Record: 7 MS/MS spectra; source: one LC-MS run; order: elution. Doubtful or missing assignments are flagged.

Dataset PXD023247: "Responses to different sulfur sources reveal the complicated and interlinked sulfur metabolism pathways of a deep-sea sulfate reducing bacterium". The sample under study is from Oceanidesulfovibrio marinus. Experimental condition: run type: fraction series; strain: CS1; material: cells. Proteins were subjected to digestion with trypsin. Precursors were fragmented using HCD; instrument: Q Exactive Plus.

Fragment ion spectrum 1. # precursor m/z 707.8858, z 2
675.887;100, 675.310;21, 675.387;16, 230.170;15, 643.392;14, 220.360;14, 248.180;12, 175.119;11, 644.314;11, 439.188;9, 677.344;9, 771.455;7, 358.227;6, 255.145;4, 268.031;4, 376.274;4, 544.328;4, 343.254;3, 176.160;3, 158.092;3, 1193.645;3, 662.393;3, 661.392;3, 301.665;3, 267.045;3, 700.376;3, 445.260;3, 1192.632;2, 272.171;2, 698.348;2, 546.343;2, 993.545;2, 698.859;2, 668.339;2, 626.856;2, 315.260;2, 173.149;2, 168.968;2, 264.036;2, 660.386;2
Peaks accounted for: -
Assignment: unidentified

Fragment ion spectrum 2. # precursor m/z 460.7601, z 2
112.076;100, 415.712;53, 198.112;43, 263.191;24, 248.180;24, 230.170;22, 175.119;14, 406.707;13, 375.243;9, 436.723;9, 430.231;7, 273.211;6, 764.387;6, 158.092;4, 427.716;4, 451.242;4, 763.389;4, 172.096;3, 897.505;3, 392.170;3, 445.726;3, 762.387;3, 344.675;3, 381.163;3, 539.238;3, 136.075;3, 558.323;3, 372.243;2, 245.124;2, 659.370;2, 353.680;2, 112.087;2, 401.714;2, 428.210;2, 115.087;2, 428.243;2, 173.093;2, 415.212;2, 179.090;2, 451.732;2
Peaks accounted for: -
Assignment: no confident match

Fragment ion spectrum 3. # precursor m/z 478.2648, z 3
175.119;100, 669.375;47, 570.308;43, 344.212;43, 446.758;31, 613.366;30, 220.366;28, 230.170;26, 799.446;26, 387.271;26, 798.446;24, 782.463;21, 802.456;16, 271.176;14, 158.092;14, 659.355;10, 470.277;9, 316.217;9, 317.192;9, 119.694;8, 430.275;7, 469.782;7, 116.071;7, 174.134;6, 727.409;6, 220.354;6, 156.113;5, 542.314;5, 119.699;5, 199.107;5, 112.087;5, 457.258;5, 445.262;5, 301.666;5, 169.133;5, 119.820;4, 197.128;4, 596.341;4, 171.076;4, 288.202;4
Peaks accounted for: -
Assignment: no peptide assigned

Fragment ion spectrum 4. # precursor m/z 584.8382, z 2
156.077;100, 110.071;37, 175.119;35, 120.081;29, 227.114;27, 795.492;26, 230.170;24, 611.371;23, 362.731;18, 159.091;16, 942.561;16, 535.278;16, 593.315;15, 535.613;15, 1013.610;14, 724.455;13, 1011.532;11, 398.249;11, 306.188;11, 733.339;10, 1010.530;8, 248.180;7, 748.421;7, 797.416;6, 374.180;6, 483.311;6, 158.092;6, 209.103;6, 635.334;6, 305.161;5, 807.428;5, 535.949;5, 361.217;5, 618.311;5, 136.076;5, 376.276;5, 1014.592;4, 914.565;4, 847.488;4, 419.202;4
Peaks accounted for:
175.119	y1
120.081	imm. F
230.170	cleaved tag
748.421	b5
158.092	y1-NH3
635.334	b4
305.161	y2-NH3
618.311	b4-NH3
136.076	imm. Y
847.488	b6
Assignment: [TMT6plex]-GYANLVFR
Chance of being right: 80%

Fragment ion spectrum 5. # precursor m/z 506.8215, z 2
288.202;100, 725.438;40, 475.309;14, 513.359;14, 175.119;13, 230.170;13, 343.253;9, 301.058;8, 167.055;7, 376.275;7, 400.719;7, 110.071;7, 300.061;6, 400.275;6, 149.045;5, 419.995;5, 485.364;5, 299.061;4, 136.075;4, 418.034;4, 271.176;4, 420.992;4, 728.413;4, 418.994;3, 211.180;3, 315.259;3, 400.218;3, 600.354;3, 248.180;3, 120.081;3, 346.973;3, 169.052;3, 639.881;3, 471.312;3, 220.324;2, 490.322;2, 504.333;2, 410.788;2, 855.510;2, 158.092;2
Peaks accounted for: -
Assignment: none found

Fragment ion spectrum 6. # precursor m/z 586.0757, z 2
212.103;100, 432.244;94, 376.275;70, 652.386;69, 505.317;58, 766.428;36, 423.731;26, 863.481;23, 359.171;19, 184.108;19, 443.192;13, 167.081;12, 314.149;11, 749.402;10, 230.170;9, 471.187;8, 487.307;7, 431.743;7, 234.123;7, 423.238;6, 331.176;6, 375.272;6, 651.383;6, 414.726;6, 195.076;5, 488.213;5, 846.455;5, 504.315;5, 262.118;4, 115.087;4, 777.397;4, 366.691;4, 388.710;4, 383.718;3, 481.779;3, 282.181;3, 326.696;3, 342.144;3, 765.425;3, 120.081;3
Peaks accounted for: -
Assignment: no peptide assigned

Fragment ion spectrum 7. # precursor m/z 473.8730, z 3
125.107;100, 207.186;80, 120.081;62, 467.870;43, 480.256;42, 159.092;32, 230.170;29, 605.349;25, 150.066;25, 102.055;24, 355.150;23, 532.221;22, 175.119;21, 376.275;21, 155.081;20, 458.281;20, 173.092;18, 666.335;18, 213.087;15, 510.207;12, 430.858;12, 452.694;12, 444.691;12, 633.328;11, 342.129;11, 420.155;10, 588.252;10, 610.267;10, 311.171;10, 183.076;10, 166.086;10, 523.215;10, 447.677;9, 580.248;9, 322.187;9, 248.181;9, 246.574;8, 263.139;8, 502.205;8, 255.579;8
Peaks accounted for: -
Assignment: none found